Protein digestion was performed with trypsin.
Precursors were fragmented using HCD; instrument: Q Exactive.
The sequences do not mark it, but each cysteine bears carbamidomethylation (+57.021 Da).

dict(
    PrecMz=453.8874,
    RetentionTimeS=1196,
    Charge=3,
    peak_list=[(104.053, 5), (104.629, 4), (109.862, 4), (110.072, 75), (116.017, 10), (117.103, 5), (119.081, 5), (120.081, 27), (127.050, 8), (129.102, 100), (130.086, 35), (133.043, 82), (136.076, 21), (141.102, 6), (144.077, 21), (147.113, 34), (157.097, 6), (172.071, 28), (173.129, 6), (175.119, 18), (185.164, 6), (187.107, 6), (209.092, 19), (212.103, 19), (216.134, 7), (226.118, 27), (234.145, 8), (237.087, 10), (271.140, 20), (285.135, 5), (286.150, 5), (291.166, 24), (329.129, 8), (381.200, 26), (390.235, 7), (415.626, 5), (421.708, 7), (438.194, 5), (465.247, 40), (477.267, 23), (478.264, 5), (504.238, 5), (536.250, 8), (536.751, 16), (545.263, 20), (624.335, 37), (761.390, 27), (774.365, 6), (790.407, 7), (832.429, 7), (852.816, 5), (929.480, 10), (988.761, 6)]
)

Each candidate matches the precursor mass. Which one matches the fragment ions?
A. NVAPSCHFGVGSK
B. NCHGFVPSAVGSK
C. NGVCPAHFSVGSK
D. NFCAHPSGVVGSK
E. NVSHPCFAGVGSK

C - NGVCPAHFSVGSK. Totals of matched b and y ions: 4 for A, 4 for B, 14 for C, 4 for D and 4 for E.

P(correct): 99%
Marked peaks: {"Imm-H": 110.072, "Imm-F": 120.081, "y1-H2O": 129.102, "y1-NH3": 130.086, "Imm-C(cam)": 133.043, "a2": 144.077, "y1": 147.113, "GV internal": 157.097, "b2": 172.071, "y4-NH3++": 187.107, "y2-H2O": 216.134, "y2": 234.145, "b3": 271.140, "HF internal": 285.135, "y3": 291.166, "CPA internal": 329.129, "y7++": 381.200, "y4": 390.235, "y9++": 465.247, "y5": 477.267, "y10-H2O++": 536.250, "y10-NH3++": 536.751, "y10++": 545.263, "y6": 624.335, "y7": 761.390, "y8": 832.429, "y9": 929.480}